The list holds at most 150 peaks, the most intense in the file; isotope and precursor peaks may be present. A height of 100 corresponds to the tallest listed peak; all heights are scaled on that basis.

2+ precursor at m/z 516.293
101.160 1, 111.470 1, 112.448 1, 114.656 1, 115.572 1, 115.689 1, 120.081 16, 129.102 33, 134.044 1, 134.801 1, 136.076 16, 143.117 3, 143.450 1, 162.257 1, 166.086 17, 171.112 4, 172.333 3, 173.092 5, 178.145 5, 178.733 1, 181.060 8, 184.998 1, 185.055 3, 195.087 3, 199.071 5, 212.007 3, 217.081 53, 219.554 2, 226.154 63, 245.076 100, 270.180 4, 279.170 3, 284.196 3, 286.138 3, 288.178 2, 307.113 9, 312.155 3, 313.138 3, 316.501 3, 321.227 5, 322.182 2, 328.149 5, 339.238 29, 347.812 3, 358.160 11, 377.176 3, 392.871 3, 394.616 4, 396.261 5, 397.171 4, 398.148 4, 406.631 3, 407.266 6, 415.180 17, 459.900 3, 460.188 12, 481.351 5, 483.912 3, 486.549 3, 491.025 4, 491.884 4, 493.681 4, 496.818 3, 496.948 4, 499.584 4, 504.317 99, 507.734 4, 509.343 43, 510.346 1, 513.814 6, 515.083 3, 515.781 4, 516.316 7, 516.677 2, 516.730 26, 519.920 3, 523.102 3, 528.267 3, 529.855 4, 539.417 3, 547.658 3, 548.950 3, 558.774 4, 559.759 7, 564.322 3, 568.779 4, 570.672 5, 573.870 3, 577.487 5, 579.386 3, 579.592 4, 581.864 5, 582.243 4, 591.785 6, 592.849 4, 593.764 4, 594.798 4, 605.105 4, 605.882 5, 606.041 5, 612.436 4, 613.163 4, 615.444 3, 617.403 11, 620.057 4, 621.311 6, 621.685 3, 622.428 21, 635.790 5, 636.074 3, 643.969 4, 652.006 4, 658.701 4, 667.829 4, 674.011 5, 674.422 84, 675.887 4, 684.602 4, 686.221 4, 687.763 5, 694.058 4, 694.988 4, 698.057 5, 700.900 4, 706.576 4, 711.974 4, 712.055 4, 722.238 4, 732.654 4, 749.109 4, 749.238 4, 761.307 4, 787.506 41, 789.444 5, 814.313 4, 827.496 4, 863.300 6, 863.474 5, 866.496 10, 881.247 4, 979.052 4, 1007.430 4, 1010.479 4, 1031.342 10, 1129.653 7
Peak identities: F immonium (120.081), IG-CO internal (143.117), y1 (166.086), IG internal (171.112), a2 (217.081), PK internal (226.154), b2 (245.076), y2 (279.170), IGL internal (284.196), LPK internal (339.238), b3 (358.160), GLPK internal (396.261), b4-H2O (397.171), y3 (407.266), b4 (415.180), y4 (504.317), b5 (528.267), y5 (617.403), y6 (674.422), y7 (787.506), b8 (866.496)
Candidate: DEIGLPKIF (prob. 0.99)
Formula: C49H78N10O14
Explained intensity: 49%
Cleavages seen: 7 of 8
Species: Homo sapiens
Neutral mass: 1030.571 Da
Stretches of unproven order: D1-E2

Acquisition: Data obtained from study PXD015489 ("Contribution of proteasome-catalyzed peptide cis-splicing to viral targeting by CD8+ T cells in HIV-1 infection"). The sample was sourced from Homo sapiens. Cells lysed, HLA-I complexes immunoprecipitated with W6/32, peptides acid-eluted, RP-HPLC fractionated (odd/even pools without beta2-microglobulin), label-free LC-MS/MS on Orbitrap Fusion Lumos with de novo sequencing. Conditions of this sample: strain: C8166; material: T cell line cells; treatment: uninfected; extract: HLA class I-bound peptides (W6/32 immunoprecipitation). Measurement was carried out with no protease digestion. Spectrometer: Orbitrap Fusion Lumos.